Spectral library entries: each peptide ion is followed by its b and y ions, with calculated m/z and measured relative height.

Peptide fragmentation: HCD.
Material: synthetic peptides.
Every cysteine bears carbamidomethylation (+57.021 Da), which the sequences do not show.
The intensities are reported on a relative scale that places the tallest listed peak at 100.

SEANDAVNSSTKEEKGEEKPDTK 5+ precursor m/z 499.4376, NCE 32
147.11 12 y1+
217.08 49 b2+
230.62 2 y4++
248.16 100 y2+
288.12 12 b3+
359.19 4 y6++
363.19 2 y3+
387.53 1 y10+++
402.16 8 b4+
452.22 9 y8++
460.24 24 y4+
473.24 3 y12+++
506.93 4 y13+++
516.27 6 y9++
517.19 40 b5+
535.94 12 y14+++
564.95 28 y15+++
580.79 5 y10++
588.23 17 b6+
588.34 6 y5+
602.96 59 y16+++
635.98 28 y17+++
645.31 7 y11++
659.66 8 y18+++
698.01 8 y19+++
709.36 7 y12++
717.38 5 y6+
736.02 2 y20+++
759.89 12 y13++
803.40 13 y14++
846.42 2 y7+
846.92 19 y15++
903.44 14 y8+
903.94 18 y16++
953.47 3 y17++
1031.54 2 y9+
1160.58 1 y10+
1289.62 1 y11+

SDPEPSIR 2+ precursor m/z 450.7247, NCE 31
175.12 3 y1+
203.07 10 b2+
236.65 6 y4++
288.20 1 y2+
300.12 1 b3+
349.70 50 y6++
375.24 2 y3+
407.21 1 y7++
429.16 1 b4+
472.29 100 y4+
601.33 12 y5+
698.38 41 y6+

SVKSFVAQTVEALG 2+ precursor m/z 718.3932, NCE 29
187.11 22 b2+
189.12 94 y2+
260.16 22 y3+
315.20 9 b3+
389.20 22 y4+
402.23 5 b4+
424.24 18 b8++
474.76 68 b9++
488.27 8 y5+
524.30 32 b10++
549.30 19 b5+
588.82 100 b11++
589.32 64 y6+
624.34 55 b12++
648.37 73 b6+
680.88 6 b13++
717.38 5 y7+
719.41 42 b7+
847.47 50 b8+
948.51 55 b9+
1047.58 38 b10+
1176.63 37 b11+
1247.66 99 b12+
1249.68 5 y12+

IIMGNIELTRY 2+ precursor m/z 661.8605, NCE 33
182.08 2 y1+
227.18 38 b2+
338.18 3 y2+
358.22 1 b3+
415.24 1 b4+
439.23 8 y3+
483.26 1 y8++
529.28 2 b5+
548.78 2 y9++
552.31 16 y4+
605.32 1 y10++
642.36 1 b6+
681.36 36 y5+
794.44 14 y6+
908.48 11 y7+
965.51 55 y8+
1096.55 100 y9+
1209.63 6 y10+

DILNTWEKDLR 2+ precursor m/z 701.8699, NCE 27
175.12 5 y1+
229.12 31 b2+
288.20 100 y2+
342.20 10 b3+
403.23 5 y3+
423.73 1 y6++
456.25 4 b4+
474.25 3 y7++
531.32 2 y4+
557.29 7 b5+
587.81 40 y9++
644.36 11 y10++
660.37 11 y5+
743.37 1 b6+
846.45 19 y6+
872.41 2 b7+
947.49 17 y7+
1000.51 2 b8+
1061.54 22 y8+
1115.54 45 b9+
1174.62 10 y9+
1228.62 1 b10+

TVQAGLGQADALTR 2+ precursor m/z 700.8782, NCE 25
175.12 4 y1+
201.12 24 b2+
276.17 10 y2+
329.18 40 b3+
387.71 1 y7++
389.25 6 y3+
400.22 20 b4+
416.22 1 y8++
457.24 12 b5+
460.29 10 y4+
472.76 1 y9++
501.27 2 y10++
536.79 3 y11++
570.32 18 b6+
575.31 14 y5+
600.82 88 y12++
627.35 5 b7+
646.35 26 y6+
650.35 4 y13++
755.40 4 b8+
774.41 18 y7+
826.44 3 b9+
831.43 100 y8+
941.47 1 b10+
944.52 22 y9+
1001.54 69 y10+
1012.51 2 b11+
1072.57 58 y11+
1125.59 2 b12+
1200.63 22 y12+
1226.64 1 b13+

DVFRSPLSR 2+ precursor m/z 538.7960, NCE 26
175.12 16 y1+
215.10 7 b2+
262.15 2 y2+
358.21 3 y6++
431.75 5 y7++
472.29 6 y4+
481.28 100 y8++
518.27 11 b4+
559.32 13 y5+
605.30 4 b5+
815.44 8 b7+
902.47 15 b8+

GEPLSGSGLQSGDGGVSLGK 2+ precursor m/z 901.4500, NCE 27
204.13 23 y2+
284.12 17 b3+
317.22 10 y3+
404.25 21 y4+
484.24 12 b5+
617.36 23 y7+
685.32 8 b8+
789.41 12 y9+
808.42 100 y18++
876.44 21 y10+
1004.50 15 y11+
1117.58 7 y12+
1174.61 15 y13+
1261.64 8 y14+
1318.66 35 y15+
1405.69 33 y16+

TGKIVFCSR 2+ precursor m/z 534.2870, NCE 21
175.12 2 y1+
262.15 3 y2+
287.17 48 b3+
400.26 59 b4+
422.18 10 y3+
455.25 49 y7++
483.76 12 y8++
499.32 33 b5+
569.25 49 y4+
646.39 6 b6+
668.32 100 y5+
781.40 85 y6+

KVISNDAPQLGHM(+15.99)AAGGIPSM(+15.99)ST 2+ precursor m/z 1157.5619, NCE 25
341.25 4 b3+
354.13 3 y3+
538.22 100 y5+
542.33 2 b5+
651.30 4 y6+
657.36 13 b6+
728.39 14 b7+
765.34 5 y8+
832.41 4 b17++
836.38 2 y9+
888.96 19 b18++
937.48 3 b19++
953.51 3 b9+
981.00 4 b20++
1043.98 2 y21++
1054.52 8 b21++
1066.59 6 b10+
1098.03 8 b22++
1248.53 4 y13+
1586.73 3 y16+

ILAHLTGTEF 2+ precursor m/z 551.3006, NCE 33
166.09 100 y1+
227.18 10 b2+
295.13 3 y2+
298.21 1 b3+
325.21 1 b6++
404.24 1 b8++
435.27 32 b4+
548.36 28 b5+
554.25 1 y5+
649.40 14 b6+
706.42 13 b7+
804.39 2 y7+
807.47 16 b8+
875.43 7 y8+
936.51 18 b9+
988.51 3 y9+